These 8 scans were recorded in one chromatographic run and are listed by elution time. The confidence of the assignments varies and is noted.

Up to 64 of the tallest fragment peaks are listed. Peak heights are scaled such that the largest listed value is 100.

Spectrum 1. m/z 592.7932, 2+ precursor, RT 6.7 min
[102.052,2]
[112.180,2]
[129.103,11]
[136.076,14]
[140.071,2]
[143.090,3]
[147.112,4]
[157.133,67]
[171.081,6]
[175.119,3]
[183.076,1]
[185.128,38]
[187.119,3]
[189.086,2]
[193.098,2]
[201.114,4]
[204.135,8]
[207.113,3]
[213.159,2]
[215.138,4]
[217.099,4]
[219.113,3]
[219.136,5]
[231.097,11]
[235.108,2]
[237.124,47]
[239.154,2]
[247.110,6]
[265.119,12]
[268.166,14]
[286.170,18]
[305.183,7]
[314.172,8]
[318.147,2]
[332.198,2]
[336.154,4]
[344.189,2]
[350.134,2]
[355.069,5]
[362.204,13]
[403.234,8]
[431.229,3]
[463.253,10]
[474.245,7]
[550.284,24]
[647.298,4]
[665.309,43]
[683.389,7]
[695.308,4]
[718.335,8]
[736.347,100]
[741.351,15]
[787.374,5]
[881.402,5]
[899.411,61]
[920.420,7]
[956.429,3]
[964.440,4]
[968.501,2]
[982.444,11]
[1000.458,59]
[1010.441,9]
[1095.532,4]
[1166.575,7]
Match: ALTYADSTGTGK [very strong, 99%]
Fragment matches:
[102.052,2] "unknown"
[112.180,2] "unknown"
[129.103,11] "y1-H2O"
[136.076,14] "imm. Y"
[140.071,2] "unknown"
[143.090,3] "unknown"
[147.112,4] "y1"
[157.133,67] "a2"
[171.081,6] "unknown"
[175.119,3] "unknown"
[183.076,1] "unknown"
[185.128,38] "b2"
[187.119,3] "unknown"
[189.086,2] "internal-ST"
[193.098,2] "unknown"
[201.114,4] "unknown"
[204.135,8] "y2"
[207.113,3] "internal-YA-CO"
[213.159,2] "unknown"
[215.138,4] "internal-LT"
[217.099,4] "unknown"
[219.113,3] "unknown"
[219.136,5] "unknown"
[231.097,11] "unknown"
[235.108,2] "internal-YA"
[237.124,47] "internal-TY-CO"
[239.154,2] "unknown"
[247.110,6] "internal-TY-H2O"
[265.119,12] "internal-TY"
[268.166,14] "b3-H2O"
[286.170,18] "unknown"
[305.183,7] "y3"
[314.172,8] "unknown"
[318.147,2] "internal-TYA-H2O"
[332.198,2] "unknown"
[336.154,4] "internal-TYA"
[344.189,2] "y4-H2O"
[350.134,2] "internal-YAD"
[355.069,5] "unknown"
[362.204,13] "y4"
[403.234,8] "unknown"
[431.229,3] "b4-H2O"
[463.253,10] "y5"
[474.245,7] "unknown"
[550.284,24] "y6"
[647.298,4] "y7-H2O"
[665.309,43] "y7"
[683.389,7] "unknown"
[695.308,4] "unknown"
[718.335,8] "y8-H2O"
[736.347,100] "y8"
[741.351,15] "unknown"
[787.374,5] "unknown"
[881.402,5] "y9-H2O"
[899.411,61] "y9"
[920.420,7] "unknown"
[956.429,3] "unknown"
[964.440,4] "unknown"
[968.501,2] "unknown"
[982.444,11] "y10-H2O"
[1000.458,59] "y10"
[1010.441,9] "unknown"
[1095.532,4] "y11-H2O"
[1166.575,7] "unknown"

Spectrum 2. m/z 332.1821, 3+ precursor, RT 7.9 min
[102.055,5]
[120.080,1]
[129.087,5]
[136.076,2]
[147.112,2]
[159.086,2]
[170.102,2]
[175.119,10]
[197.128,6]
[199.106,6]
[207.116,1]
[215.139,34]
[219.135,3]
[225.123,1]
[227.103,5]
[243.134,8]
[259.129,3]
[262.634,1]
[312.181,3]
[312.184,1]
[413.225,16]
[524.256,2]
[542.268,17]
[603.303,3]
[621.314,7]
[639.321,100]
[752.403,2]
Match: LEIPETHR [very strong, 99%]
Fragment matches:
[102.055,5] "imm. E"
[120.080,1] "unknown"
[129.087,5] "unknown"
[136.076,2] "unknown"
[147.112,2] "unknown"
[159.086,2] "unknown"
[170.102,2] "unknown"
[175.119,10] "y1"
[197.128,6] "unknown"
[199.106,6] "internal-PE-CO"
[207.116,1] "y3++"
[215.139,34] "a2"
[219.135,3] "unknown"
[225.123,1] "b2-H2O"
[227.103,5] "internal-PE"
[243.134,8] "b2"
[259.129,3] "unknown"
[262.634,1] "y4-H2O++"
[312.181,3] "y2"
[312.184,1] "unknown"
[413.225,16] "y3"
[524.256,2] "y4-H2O"
[542.268,17] "y4"
[603.303,3] "unknown"
[621.314,7] "y5-H2O"
[639.321,100] "y5"
[752.403,2] "y6"

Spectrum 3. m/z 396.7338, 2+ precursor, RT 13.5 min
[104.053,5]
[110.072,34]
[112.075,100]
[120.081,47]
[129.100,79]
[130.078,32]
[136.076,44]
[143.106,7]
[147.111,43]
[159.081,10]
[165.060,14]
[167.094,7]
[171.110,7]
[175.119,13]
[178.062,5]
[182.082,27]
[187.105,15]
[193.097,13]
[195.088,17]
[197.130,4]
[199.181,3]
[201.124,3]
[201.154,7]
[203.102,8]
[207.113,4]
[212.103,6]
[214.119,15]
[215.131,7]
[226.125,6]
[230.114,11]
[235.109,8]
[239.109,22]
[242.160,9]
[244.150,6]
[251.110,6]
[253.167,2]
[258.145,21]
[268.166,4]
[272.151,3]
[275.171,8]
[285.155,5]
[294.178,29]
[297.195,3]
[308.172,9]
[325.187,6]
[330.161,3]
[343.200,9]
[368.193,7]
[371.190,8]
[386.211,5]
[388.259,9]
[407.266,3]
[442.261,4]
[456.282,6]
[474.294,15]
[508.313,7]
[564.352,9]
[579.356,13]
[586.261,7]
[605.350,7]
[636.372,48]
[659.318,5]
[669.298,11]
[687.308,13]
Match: NVATLFK [very strong, 98%]
Fragment matches:
[104.053,5] "unknown"
[110.072,34] "unknown"
[112.075,100] "unknown"
[120.081,47] "imm. F"
[129.100,79] "unknown"
[130.078,32] "unknown"
[136.076,44] "unknown"
[143.106,7] "unknown"
[147.111,43] "y1"
[159.081,10] "unknown"
[165.060,14] "unknown"
[167.094,7] "unknown"
[171.110,7] "unknown"
[175.119,13] "unknown"
[178.062,5] "unknown"
[182.082,27] "unknown"
[187.105,15] "unknown"
[193.097,13] "unknown"
[195.088,17] "unknown"
[197.130,4] "unknown"
[199.181,3] "unknown"
[201.124,3] "unknown"
[201.154,7] "unknown"
[203.102,8] "unknown"
[207.113,4] "unknown"
[212.103,6] "unknown"
[214.119,15] "b2"
[215.131,7] "unknown"
[226.125,6] "unknown"
[230.114,11] "unknown"
[235.109,8] "unknown"
[239.109,22] "unknown"
[242.160,9] "unknown"
[244.150,6] "unknown"
[251.110,6] "unknown"
[253.167,2] "unknown"
[258.145,21] "unknown"
[268.166,4] "unknown"
[272.151,3] "unknown"
[275.171,8] "unknown"
[285.155,5] "b3"
[294.178,29] "y2"
[297.195,3] "unknown"
[308.172,9] "unknown"
[325.187,6] "unknown"
[330.161,3] "unknown"
[343.200,9] "unknown"
[368.193,7] "b4-H2O"
[371.190,8] "unknown"
[386.211,5] "unknown"
[388.259,9] "unknown"
[407.266,3] "y3"
[442.261,4] "unknown"
[456.282,6] "unknown"
[474.294,15] "unknown"
[508.313,7] "y4"
[564.352,9] "unknown"
[579.356,13] "y5"
[586.261,7] "unknown"
[605.350,7] "unknown"
[636.372,48] "unknown"
[659.318,5] "unknown"
[669.298,11] "unknown"
[687.308,13] "unknown"

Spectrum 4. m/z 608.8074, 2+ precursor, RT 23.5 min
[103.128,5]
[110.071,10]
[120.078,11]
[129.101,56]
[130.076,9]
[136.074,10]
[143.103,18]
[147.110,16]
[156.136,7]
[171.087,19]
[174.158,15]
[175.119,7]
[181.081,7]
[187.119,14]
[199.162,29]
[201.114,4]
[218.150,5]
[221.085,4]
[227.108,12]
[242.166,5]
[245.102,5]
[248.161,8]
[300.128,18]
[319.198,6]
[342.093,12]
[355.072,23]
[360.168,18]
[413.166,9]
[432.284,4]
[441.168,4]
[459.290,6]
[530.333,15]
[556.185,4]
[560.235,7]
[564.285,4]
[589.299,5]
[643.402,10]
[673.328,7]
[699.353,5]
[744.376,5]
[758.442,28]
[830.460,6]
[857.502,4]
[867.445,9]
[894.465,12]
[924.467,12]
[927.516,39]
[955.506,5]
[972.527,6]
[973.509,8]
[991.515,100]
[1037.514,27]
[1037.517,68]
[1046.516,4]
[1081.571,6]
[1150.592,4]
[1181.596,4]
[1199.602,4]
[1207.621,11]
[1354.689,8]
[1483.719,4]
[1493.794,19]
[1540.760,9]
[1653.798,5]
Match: EDDVDIAVAAAK [strong, 90%]
Fragment matches:
[103.128,5] "unknown"
[110.071,10] "unknown"
[120.078,11] "unknown"
[129.101,56] "y1-H2O"
[130.076,9] "unknown"
[136.074,10] "unknown"
[143.103,18] "unknown"
[147.110,16] "y1"
[156.136,7] "unknown"
[171.087,19] "unknown"
[174.158,15] "unknown"
[175.119,7] "unknown"
[181.081,7] "unknown"
[187.119,14] "unknown"
[199.162,29] "unknown"
[201.114,4] "unknown"
[218.150,5] "y2"
[221.085,4] "unknown"
[227.108,12] "unknown"
[242.166,5] "unknown"
[245.102,5] "unknown"
[248.161,8] "unknown"
[300.128,18] "unknown"
[319.198,6] "unknown"
[342.093,12] "b3-H2O"
[355.072,23] "unknown"
[360.168,18] "unknown"
[413.166,9] "unknown"
[432.284,4] "unknown"
[441.168,4] "b4-H2O"
[459.290,6] "y5"
[530.333,15] "y6"
[556.185,4] "b5-H2O"
[560.235,7] "unknown"
[564.285,4] "unknown"
[589.299,5] "unknown"
[643.402,10] "y7"
[673.328,7] "unknown"
[699.353,5] "unknown"
[744.376,5] "unknown"
[758.442,28] "y8"
[830.460,6] "unknown"
[857.502,4] "y9"
[867.445,9] "unknown"
[894.465,12] "unknown"
[924.467,12] "unknown"
[927.516,39] "unknown"
[955.506,5] "y10-NH3"
[972.527,6] "y10"
[973.509,8] "unknown"
[991.515,100] "unknown"
[1037.514,27] "unknown"
[1037.517,68] "unknown"
[1046.516,4] "unknown"
[1081.571,6] "unknown"
[1150.592,4] "unknown"
[1181.596,4] "unknown"
[1199.602,4] "unknown"
[1207.621,11] "unknown"
[1354.689,8] "unknown"
[1483.719,4] "unknown"
[1493.794,19] "unknown"
[1540.760,9] "unknown"
[1653.798,5] "unknown"

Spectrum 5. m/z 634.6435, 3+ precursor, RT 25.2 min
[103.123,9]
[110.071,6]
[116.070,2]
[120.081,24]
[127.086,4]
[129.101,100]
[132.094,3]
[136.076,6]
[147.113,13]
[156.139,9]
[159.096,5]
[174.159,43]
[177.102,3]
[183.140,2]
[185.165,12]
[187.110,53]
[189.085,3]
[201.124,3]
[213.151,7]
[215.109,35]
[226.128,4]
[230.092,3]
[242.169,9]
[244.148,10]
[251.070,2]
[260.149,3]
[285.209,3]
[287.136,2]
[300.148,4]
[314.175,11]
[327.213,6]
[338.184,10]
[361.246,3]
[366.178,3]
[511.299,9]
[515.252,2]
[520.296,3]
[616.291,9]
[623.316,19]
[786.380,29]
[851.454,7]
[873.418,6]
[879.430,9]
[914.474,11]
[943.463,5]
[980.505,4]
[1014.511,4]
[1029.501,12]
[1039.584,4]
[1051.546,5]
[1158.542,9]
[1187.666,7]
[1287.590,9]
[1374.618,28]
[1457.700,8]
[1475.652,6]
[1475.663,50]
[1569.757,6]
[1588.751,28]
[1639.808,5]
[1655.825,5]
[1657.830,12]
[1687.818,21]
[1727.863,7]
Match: DVVITSEEDKYGVEYR [very strong, 99%]
Fragment matches:
[103.123,9] "unknown"
[110.071,6] "unknown"
[116.070,2] "unknown"
[120.081,24] "unknown"
[127.086,4] "unknown"
[129.101,100] "unknown"
[132.094,3] "unknown"
[136.076,6] "imm. Y"
[147.113,13] "unknown"
[156.139,9] "unknown"
[159.096,5] "unknown"
[174.159,43] "unknown"
[177.102,3] "unknown"
[183.140,2] "unknown"
[185.165,12] "unknown"
[187.110,53] "a2"
[189.085,3] "unknown"
[201.124,3] "unknown"
[213.151,7] "unknown"
[215.109,35] "unknown"
[226.128,4] "unknown"
[230.092,3] "unknown"
[242.169,9] "unknown"
[244.148,10] "unknown"
[251.070,2] "unknown"
[260.149,3] "unknown"
[285.209,3] "unknown"
[287.136,2] "unknown"
[300.148,4] "unknown"
[314.175,11] "b3"
[327.213,6] "unknown"
[338.184,10] "y2"
[361.246,3] "unknown"
[366.178,3] "unknown"
[511.299,9] "unknown"
[515.252,2] "y8++"
[520.296,3] "unknown"
[616.291,9] "unknown"
[623.316,19] "y5"
[786.380,29] "y6"
[851.454,7] "unknown"
[873.418,6] "b8"
[879.430,9] "unknown"
[914.474,11] "y7"
[943.463,5] "unknown"
[980.505,4] "unknown"
[1014.511,4] "unknown"
[1029.501,12] "y8"
[1039.584,4] "unknown"
[1051.546,5] "unknown"
[1158.542,9] "y9"
[1187.666,7] "unknown"
[1287.590,9] "y10"
[1374.618,28] "y11"
[1457.700,8] "unknown"
[1475.652,6] "unknown"
[1475.663,50] "y12"
[1569.757,6] "unknown"
[1588.751,28] "y13"
[1639.808,5] "unknown"
[1655.825,5] "unknown"
[1657.830,12] "unknown"
[1687.818,21] "y14"
[1727.863,7] "unknown"

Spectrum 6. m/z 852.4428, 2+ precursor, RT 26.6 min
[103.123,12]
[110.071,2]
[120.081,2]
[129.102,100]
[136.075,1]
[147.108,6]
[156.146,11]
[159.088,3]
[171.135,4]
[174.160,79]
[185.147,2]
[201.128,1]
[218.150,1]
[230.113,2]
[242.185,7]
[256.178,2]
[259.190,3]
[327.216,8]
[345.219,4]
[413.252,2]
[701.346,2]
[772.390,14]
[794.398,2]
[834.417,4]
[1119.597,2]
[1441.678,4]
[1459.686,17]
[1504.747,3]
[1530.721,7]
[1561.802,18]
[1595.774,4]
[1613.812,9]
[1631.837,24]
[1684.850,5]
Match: unassigned

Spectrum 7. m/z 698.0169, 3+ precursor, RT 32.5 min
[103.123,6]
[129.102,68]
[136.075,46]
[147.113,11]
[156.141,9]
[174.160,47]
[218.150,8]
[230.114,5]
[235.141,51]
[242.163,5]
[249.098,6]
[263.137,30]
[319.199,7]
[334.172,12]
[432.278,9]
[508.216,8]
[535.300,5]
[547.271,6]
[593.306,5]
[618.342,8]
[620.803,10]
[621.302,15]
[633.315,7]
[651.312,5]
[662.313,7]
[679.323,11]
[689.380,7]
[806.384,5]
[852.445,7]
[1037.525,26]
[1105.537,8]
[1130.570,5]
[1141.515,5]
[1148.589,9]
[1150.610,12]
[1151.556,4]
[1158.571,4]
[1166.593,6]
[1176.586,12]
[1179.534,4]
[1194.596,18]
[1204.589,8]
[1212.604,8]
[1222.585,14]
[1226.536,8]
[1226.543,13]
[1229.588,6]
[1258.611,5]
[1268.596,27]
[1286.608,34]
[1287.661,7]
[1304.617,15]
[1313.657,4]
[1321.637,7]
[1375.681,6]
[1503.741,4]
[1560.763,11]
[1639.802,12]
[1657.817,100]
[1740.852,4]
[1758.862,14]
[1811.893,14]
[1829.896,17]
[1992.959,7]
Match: VYATPGSEHLGQYAADLTAK [very strong, 99%]
Fragment matches:
[103.123,6] "unknown"
[129.102,68] "y1-H2O"
[136.075,46] "imm. Y"
[147.113,11] "y1"
[156.141,9] "unknown"
[174.160,47] "unknown"
[218.150,8] "y2"
[230.114,5] "unknown"
[235.141,51] "a2"
[242.163,5] "unknown"
[249.098,6] "unknown"
[263.137,30] "b2"
[319.199,7] "y3"
[334.172,12] "b3"
[432.278,9] "y4"
[508.216,8] "internal-PGSEH"
[535.300,5] "unknown"
[547.271,6] "unknown"
[593.306,5] "unknown"
[618.342,8] "y6"
[620.803,10] "b12++"
[621.302,15] "internal-PGSEHL"
[633.315,7] "unknown"
[651.312,5] "unknown"
[662.313,7] "unknown"
[679.323,11] "unknown"
[689.380,7] "y7"
[806.384,5] "unknown"
[852.445,7] "y8"
[1037.525,26] "y10"
[1105.537,8] "unknown"
[1130.570,5] "unknown"
[1141.515,5] "unknown"
[1148.589,9] "unknown"
[1150.610,12] "y11"
[1151.556,4] "unknown"
[1158.571,4] "unknown"
[1166.593,6] "unknown"
[1176.586,12] "unknown"
[1179.534,4] "unknown"
[1194.596,18] "unknown"
[1204.589,8] "unknown"
[1212.604,8] "unknown"
[1222.585,14] "b12-H2O"
[1226.536,8] "unknown"
[1226.543,13] "unknown"
[1229.588,6] "unknown"
[1258.611,5] "unknown"
[1268.596,27] "unknown"
[1286.608,34] "unknown"
[1287.661,7] "y12"
[1304.617,15] "unknown"
[1313.657,4] "unknown"
[1321.637,7] "unknown"
[1375.681,6] "unknown"
[1503.741,4] "y14"
[1560.763,11] "y15"
[1639.802,12] "y16-H2O"
[1657.817,100] "y16"
[1740.852,4] "y17-H2O"
[1758.862,14] "y17"
[1811.893,14] "y18-H2O"
[1829.896,17] "y18"
[1992.959,7] "y19"

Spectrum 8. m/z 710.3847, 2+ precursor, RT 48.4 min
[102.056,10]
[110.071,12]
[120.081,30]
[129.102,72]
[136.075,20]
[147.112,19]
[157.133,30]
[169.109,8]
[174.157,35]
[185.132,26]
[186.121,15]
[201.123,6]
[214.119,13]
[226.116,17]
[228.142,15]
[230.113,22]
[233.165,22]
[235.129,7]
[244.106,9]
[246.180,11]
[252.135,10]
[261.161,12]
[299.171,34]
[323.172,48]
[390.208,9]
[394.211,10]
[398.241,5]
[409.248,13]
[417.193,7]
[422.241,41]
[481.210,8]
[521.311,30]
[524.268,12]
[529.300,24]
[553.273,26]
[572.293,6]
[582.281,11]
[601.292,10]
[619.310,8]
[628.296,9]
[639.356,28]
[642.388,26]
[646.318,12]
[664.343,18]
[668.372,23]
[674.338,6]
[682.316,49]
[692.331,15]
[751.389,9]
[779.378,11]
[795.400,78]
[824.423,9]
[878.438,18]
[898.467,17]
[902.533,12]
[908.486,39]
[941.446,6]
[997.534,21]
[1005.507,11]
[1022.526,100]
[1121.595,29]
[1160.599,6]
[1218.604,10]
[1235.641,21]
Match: ALNVNLLEYTGGR [very strong, 99%]
Fragment matches:
[102.056,10] "imm. E"
[110.071,12] "unknown"
[120.081,30] "unknown"
[129.102,72] "unknown"
[136.075,20] "imm. Y"
[147.112,19] "unknown"
[157.133,30] "a2"
[169.109,8] "unknown"
[174.157,35] "unknown"
[185.132,26] "unknown"
[186.121,15] "unknown"
[201.123,6] "unknown"
[214.119,13] "unknown"
[226.116,17] "unknown"
[228.142,15] "unknown"
[230.113,22] "unknown"
[233.165,22] "unknown"
[235.129,7] "unknown"
[244.106,9] "unknown"
[246.180,11] "unknown"
[252.135,10] "unknown"
[261.161,12] "unknown"
[299.171,34] "b3"
[323.172,48] "unknown"
[390.208,9] "y4"
[394.211,10] "unknown"
[398.241,5] "b4"
[409.248,13] "unknown"
[417.193,7] "unknown"
[422.241,41] "unknown"
[481.210,8] "unknown"
[521.311,30] "unknown"
[524.268,12] "unknown"
[529.300,24] "unknown"
[553.273,26] "y5"
[572.293,6] "unknown"
[582.281,11] "unknown"
[601.292,10] "unknown"
[619.310,8] "unknown"
[628.296,9] "unknown"
[639.356,28] "unknown"
[642.388,26] "unknown"
[646.318,12] "unknown"
[664.343,18] "unknown"
[668.372,23] "unknown"
[674.338,6] "unknown"
[682.316,49] "y6"
[692.331,15] "unknown"
[751.389,9] "unknown"
[779.378,11] "unknown"
[795.400,78] "y7"
[824.423,9] "unknown"
[878.438,18] "unknown"
[898.467,17] "unknown"
[902.533,12] "unknown"
[908.486,39] "y8"
[941.446,6] "unknown"
[997.534,21] "unknown"
[1005.507,11] "y9-NH3"
[1022.526,100] "y9"
[1121.595,29] "y10"
[1160.599,6] "unknown"
[1218.604,10] "y11-NH3"
[1235.641,21] "y11"

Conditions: The digest was prepared with trypsin.